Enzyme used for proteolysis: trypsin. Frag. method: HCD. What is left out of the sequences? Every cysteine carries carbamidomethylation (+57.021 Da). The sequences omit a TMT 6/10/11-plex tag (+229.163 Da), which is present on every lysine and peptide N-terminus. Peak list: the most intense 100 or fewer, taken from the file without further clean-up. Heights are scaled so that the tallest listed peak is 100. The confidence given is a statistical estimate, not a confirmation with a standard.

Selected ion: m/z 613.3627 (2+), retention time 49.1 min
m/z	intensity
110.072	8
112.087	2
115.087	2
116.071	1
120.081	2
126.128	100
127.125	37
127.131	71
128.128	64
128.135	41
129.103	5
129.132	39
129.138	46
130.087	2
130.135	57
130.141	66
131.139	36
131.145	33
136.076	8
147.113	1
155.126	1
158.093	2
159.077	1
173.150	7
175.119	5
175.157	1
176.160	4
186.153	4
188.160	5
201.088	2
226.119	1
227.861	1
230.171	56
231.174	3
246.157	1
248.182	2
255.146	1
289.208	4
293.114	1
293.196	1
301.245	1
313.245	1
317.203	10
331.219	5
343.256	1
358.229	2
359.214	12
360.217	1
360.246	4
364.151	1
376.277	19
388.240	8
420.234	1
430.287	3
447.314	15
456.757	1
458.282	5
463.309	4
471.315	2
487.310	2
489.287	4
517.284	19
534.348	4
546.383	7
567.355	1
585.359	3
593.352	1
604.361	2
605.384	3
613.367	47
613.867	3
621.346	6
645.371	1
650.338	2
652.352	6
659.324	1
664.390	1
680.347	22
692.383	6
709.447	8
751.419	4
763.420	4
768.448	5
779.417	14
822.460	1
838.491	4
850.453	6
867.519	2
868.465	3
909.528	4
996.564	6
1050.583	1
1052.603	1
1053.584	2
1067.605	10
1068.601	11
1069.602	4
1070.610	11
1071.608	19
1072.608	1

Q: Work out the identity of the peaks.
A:
376.277 → y1 +K
447.314 → y2 +A
546.383 → y3 +V
709.447 → y4 +Y
838.491 → y5 +E
909.528 → y6 +A
317.203 → b1 +S
388.240 → b2 +A
517.284 → b3 +E
680.347 → b4 +Y
779.417 → b5 +V
850.453 → b6 +A
430.287 → y2-17
289.208 → a1
360.246 → a2
489.287 → a3
652.352 → a4
751.419 → a5
822.460 → a6
604.361 → parent-18^2
613.367 → parent^2
364.151 → internal-AEY
136.076 → imm Y
230.171 → tag ion
126.128 → reporter ion
127.125 → reporter ion
127.131 → reporter ion
128.128 → reporter ion
128.135 → reporter ion
129.132 → reporter ion
129.138 → reporter ion
130.135 → reporter ion
130.141 → reporter ion
131.139 → reporter ion
131.145 → reporter ion
231.174 → tag ion+i
613.867 → parent^2+i

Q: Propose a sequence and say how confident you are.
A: SAEYVAK
Chance of being right: 99%

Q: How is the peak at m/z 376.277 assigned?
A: The peak at m/z 376.277 is y1: the last residue (K), charge 1+.